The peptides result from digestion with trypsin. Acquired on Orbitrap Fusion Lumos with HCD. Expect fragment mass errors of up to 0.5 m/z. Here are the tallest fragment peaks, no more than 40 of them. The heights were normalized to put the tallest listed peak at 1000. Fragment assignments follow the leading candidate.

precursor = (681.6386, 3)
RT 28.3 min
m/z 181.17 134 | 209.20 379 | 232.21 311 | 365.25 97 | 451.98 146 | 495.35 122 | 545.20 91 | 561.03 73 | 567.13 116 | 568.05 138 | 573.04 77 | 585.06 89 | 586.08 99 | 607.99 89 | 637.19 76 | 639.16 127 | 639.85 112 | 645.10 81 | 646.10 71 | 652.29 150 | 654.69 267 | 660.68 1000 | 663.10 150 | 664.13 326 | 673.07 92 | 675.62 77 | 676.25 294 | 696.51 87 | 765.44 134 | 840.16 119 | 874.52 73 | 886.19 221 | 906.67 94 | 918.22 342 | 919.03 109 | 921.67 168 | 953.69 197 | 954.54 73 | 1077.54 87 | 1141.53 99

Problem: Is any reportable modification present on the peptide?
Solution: Yes, list oxidation on M12 and oxidation on M14.

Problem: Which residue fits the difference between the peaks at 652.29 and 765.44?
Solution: Delta = 113.15; match: leucine or isoleucine (L/I) (residue mass 113.08).

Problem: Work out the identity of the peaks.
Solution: a2 (181.17), b2 (209.20), y2 (232.21), b4 (365.25), b9++ (451.98), b10++ or a6 (495.35), y11++ (639.85), b7 (652.29), prec-H2O+++ (675.62), y12++ (696.51), b8 (765.44), y15++ or b16-H2O++ (840.16), a9 (874.52), b17++ (906.67), y17++ (918.22), y18++ (953.69), y10 (1141.53)

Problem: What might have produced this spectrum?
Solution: HAGVSAELHSNM[Oxidation]EM[Oxidation]AVDGR (99%)

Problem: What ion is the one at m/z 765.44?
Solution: The m/z 765.44 peak is b8, meaning the first 8 residues (HAGVSAEL), charge 1+.

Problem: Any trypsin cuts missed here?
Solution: Missed cleavages: none.